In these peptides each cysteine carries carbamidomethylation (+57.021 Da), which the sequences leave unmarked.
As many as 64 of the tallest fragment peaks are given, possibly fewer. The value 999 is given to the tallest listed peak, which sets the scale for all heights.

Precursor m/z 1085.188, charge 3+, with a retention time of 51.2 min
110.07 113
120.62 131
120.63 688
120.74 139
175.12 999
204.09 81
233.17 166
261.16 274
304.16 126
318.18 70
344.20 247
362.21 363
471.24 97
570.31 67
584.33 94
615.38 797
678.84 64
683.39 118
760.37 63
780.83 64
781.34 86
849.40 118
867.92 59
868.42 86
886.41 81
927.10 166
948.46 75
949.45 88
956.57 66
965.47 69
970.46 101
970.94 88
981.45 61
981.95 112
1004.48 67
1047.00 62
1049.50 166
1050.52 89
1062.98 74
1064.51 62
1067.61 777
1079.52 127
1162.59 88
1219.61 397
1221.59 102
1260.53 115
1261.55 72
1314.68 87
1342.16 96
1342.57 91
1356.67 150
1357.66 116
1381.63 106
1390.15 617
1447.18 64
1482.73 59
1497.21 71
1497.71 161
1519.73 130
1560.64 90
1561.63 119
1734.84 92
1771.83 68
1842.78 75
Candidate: unknown

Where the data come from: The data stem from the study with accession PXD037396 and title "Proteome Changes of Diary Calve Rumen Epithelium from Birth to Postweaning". The sample analysed here came from Bos taurus. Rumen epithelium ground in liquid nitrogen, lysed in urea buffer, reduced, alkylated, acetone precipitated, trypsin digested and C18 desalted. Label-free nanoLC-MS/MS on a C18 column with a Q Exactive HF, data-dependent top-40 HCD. Recorded for this sample: strain: Holstein; material: rumen epithelium. The digest was prepared with trypsin. The measurements used Q Exactive HF as the mass spectrometer and HCD for fragmentation.